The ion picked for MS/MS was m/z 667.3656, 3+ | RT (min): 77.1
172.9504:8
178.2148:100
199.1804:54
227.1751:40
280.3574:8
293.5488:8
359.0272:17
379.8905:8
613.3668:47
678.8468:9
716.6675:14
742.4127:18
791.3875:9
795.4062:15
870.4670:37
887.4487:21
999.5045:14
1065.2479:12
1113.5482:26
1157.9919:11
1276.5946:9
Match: LLLASFK[GG]NEGAEPDLIR
Confidence in the match: highly likely
Mods: a diglycine remnant of ubiquitin on K7; Elemental formula: C89H146N24O28; Bonds covered: 7 of 16; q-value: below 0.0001; Protein match: Syntaxin-8 (STX8, Q9UNK0); Position in protein: 92-108; Organism: Homo sapiens; Neutral mass: 1999.075 Da; Residues whose order the peaks leave open: L3-A4, S5-K7, G10-A11, P13-R17
Peak annotations: a2 at 199.1804 | y5 at 613.3668 | b2 at 227.1751 | y8 at 870.4670 | y10 at 1113.5482 | y15 2+ at 887.4487 | y6 at 742.4127 | y13 2+ at 795.4062 | y9 at 999.5045 | b14-H2O 2+ at 791.3875

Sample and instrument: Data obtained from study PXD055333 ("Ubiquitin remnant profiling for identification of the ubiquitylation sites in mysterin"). The sample was taken from Homo sapiens. Experimental condition: strain: HEK293T; material: cells; extract: K-ε-GG ubiquitin remnant peptide enrichment. The protein sample was treated with trypsin for digestion. Mass spectrometer Orbitrap Fusion Lumos, fragmentation HCD.